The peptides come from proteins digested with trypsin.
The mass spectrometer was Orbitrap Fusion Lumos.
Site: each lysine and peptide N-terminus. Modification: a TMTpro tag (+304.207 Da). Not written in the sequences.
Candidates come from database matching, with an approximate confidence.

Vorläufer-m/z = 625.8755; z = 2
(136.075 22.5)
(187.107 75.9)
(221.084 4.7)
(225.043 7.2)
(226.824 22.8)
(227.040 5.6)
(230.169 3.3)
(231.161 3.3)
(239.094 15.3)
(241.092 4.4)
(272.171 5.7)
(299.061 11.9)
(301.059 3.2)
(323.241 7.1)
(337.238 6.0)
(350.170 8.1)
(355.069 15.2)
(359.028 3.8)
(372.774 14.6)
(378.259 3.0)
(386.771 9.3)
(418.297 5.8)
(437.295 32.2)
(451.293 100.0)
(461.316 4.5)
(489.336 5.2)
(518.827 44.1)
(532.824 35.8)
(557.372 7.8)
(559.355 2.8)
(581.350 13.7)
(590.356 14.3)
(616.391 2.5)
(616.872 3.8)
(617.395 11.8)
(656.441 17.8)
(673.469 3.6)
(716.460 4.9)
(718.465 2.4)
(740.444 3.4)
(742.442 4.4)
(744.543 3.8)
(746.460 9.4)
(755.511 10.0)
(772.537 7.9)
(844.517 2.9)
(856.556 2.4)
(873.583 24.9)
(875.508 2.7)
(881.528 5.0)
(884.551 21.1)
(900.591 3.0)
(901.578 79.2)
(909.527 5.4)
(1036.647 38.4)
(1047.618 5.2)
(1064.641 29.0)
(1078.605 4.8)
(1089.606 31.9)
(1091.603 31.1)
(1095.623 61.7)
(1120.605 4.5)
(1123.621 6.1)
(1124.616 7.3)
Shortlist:
1) RLVVEYPA | 99%
PTMs: only the fixed ones; Calculated monoisotopic mass: 1249.7355 Da; Mass error: +0.7 ppm; Share of listed intensity explained: 54%; Bond coverage: 6 of 7; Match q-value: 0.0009; Precursor neutral mass: 1249.736 Da
Explained peaks:
(136.075 22.5) = Imm-Y
(187.107 75.9) = y2
(221.084 4.7) = n/a
(225.043 7.2) = n/a
(226.824 22.8) = n/a
(227.040 5.6) = n/a
(230.169 3.3) = n/a
(231.161 3.3) = n/a
(239.094 15.3) = n/a
(241.092 4.4) = n/a
(272.171 5.7) = n/a
(299.061 11.9) = n/a
(301.059 3.2) = n/a
(323.241 7.1) = n/a
(337.238 6.0) = n/a
(350.170 8.1) = y3
(355.069 15.2) = n/a
(359.028 3.8) = n/a
(372.774 14.6) = n/a
(378.259 3.0) = b4-17^2+
(386.771 9.3) = b4^2+
(418.297 5.8) = n/a
(437.295 32.2) = n/a
(451.293 100.0) = b5^2+
(461.316 4.5) = b1
(489.336 5.2) = n/a
(518.827 44.1) = n/a
(532.824 35.8) = b6^2+
(557.372 7.8) = b2-17
(559.355 2.8) = n/a
(581.350 13.7) = b7^2+
(590.356 14.3) = n/a
(616.391 2.5) = n/a
(616.872 3.8) = precursor-18^2+
(617.395 11.8) = n/a
(656.441 17.8) = b3-17
(673.469 3.6) = b3
(716.460 4.9) = n/a
(718.465 2.4) = n/a
(740.444 3.4) = n/a
(742.442 4.4) = n/a
(744.543 3.8) = a4
(746.460 9.4) = n/a
(755.511 10.0) = b4-17
(772.537 7.9) = b4
(844.517 2.9) = n/a
(856.556 2.4) = n/a
(873.583 24.9) = a5
(875.508 2.7) = n/a
(881.528 5.0) = n/a
(884.551 21.1) = b5-17
(900.591 3.0) = n/a
(901.578 79.2) = b5
(909.527 5.4) = n/a
(1036.647 38.4) = a6
(1047.618 5.2) = b6-17
(1064.641 29.0) = b6
(1078.605 4.8) = n/a
(1089.606 31.9) = n/a
(1091.603 31.1) = n/a
(1095.623 61.7) = n/a
(1120.605 4.5) = n/a
(1123.621 6.1) = n/a
(1124.616 7.3) = n/a